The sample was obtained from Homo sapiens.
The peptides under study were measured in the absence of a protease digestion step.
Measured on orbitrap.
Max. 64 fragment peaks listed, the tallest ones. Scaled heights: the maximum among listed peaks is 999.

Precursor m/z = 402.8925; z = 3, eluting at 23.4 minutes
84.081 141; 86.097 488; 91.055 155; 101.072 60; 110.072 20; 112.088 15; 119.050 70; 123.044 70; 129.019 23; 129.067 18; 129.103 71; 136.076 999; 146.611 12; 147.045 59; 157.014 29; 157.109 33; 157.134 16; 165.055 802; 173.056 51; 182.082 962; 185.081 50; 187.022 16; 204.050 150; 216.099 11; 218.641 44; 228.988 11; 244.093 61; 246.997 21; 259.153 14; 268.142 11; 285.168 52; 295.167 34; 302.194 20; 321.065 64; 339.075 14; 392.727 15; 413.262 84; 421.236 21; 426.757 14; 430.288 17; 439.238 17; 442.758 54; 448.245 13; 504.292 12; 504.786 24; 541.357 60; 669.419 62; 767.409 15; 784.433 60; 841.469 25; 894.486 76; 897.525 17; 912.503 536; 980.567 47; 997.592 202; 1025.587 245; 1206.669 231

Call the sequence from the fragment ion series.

The precursor ion at m/z 402.8925 carries charge 3+, so its neutral mass is 1205.656 Da.

The b ladder begins at 1.007 (a proton) and is read from the N-terminus:
b2 285.168: +284.161 = a gap (could be Q + R, in either order)
b3 413.262: +128.094 = K
b4 541.357: +128.095 = K
b5 669.419: +128.062 = Q
b6 784.433: +115.014 = D
b7 841.469: +57.036 = G
b8 912.503: +71.034 = A
b9 1025.587: +113.084 = L/I
Last b -> MH+ - H2O (whole peptide): 163.07 = Y

These singly charged ions give only part of the sequence: <284.161>KKQDGALY. Any L could be I.

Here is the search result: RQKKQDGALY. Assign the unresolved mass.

RQ weighs 284.160, for the gap of 284.161.
Total: 1205.652 Da calculated, 1205.656 Da from the precursor.

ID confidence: near certain
Interpreted peaks:
| m/z | ion |
|---|---|
| 84.08 | imm. K-NH3 |
| 86.10 | imm. L/I |
| 101.07 | imm. Q |
| 112.09 | imm. R-NH3 |
| 129.07 | int(GA) |
| 136.08 | imm. Y |
| 173.06 | int(DG) |
| 182.08 | y1+ |
| 216.10 | int(QD-CO) |
| 244.09 | int(QD) |
| 268.14 | b2-NH3+ |
| 285.17 | b2+ |
| 295.17 | y2+ |
| 392.73 | b6++ |
| 413.26 | b3+ |
| 421.24 | b7++ |
| 448.25 | b8-NH3++ |
| 504.29 | b9-H2O++ |
| 504.79 | b9-NH3++ |
| 541.36 | b4+ |
| 669.42 | b5+ |
| 767.41 | b6-NH3+ |
| 784.43 | b6+ |
| 841.47 | b7+ |
| 894.49 | b8-H2O+ |
| 912.50 | b8+ |
| 997.59 | a9+ |
| 1025.59 | b9+ |
| 1206.67 | p+ |